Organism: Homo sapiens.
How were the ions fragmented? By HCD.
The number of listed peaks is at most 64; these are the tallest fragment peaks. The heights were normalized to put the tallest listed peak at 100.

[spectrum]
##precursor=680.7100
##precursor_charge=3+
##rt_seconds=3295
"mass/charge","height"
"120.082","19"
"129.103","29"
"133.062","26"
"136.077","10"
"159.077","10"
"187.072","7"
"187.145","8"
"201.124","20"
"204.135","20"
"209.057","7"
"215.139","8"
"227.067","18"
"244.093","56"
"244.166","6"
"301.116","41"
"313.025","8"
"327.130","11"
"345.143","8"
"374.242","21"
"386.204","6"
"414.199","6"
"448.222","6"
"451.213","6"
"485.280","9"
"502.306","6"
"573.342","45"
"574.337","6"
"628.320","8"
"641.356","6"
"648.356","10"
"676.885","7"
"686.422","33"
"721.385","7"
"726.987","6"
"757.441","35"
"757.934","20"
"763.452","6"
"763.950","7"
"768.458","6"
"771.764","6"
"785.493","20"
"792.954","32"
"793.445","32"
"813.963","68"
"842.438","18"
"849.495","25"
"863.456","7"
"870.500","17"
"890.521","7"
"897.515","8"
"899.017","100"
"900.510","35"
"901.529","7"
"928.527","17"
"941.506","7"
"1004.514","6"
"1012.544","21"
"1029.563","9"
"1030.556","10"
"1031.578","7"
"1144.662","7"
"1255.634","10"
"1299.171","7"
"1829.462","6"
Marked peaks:
m/z 204.135: y2
m/z 374.242: y4
m/z 502.306: y5
m/z 573.342: y6
m/z 686.422: y7
m/z 785.493: y8
m/z 900.510: y9
m/z 1029.563: y10
m/z 1255.634: b11
m/z 628.320: b11++
m/z 129.103: y1-H2O
m/z 485.280: y5-NH3
m/z 768.458: y8-NH3
m/z 1012.544: y10-NH3
m/z 215.139: a2
m/z 414.199: int. ELNG
Best candidate: [Acetyl]-ISELNGKNIEDVIAQGIGK
Confidence in the match: 85%
Also possible: something unlisted (confidence 15%)
Mods: acetylation on the N-terminus
Calculated mass: 2039.0899 Da
Intensity explained: 27%
Backbone bonds with an ion: 8 of 18